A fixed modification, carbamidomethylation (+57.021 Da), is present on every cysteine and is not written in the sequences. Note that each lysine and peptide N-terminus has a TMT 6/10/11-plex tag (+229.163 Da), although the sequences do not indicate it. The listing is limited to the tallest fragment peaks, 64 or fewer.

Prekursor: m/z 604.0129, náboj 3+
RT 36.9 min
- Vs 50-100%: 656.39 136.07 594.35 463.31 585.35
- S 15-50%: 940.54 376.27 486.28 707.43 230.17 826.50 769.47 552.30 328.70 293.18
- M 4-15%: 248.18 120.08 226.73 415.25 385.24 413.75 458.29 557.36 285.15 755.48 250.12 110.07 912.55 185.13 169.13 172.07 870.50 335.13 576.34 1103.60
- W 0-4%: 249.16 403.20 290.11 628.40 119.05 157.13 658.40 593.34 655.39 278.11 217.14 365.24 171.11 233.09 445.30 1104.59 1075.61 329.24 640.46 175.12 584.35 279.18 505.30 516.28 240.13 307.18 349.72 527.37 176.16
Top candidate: ANAVALGNYLMSK [very strong, 99%]
Modified residues: only the fixed ones
Formula: C75[13C]8H138N18[15N]2O22S
Theoretical neutral mass: 1809.0224 Da
Error: -3.1 ppm
Matched intensity: 79%
Precursor neutral mass: 1809.017 Da
Fragment annotation:
| m/z | ion |
|---|---|
| 136.07 | imm. Y |
| 157.13 | AL-CO internal |
| 171.11 | AV internal |
| 172.07 | GN internal |
| 185.13 | AL internal |
| 230.17 | intact tag |
| 250.12 | NY-CO internal |
| 278.11 | NY internal |
| 285.15 | NAV internal |
| 335.13 | GNY internal |
| 376.27 | y1+ |
| 415.25 | b2+ |
| 445.30 | y2-H2O+ |
| 458.29 | a3+ |
| 463.31 | y2+ |
| 486.28 | b3+ |
| 557.36 | a4+ |
| 576.34 | y3-H2O+ |
| 585.35 | b4+ |
| 594.35 | y3+ |
| 628.40 | a5+ |
| 656.39 | b5+ |
| 707.43 | y4+ |
| 769.47 | b6+ |
| 826.50 | b7+ |
| 870.50 | y5+ |
| 912.55 | a8+ |
| 940.54 | b8+ |
| 1075.61 | a9+ |
| 1103.60 | b9+ |
| 1104.59 | b9+ isotope |

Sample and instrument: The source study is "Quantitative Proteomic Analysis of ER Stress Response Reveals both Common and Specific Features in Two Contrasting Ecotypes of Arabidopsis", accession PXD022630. organism=Arabidopsis thaliana. Digestion protease: trypsin. The spectra come from Q Exactive, and fragmentation was by HCD.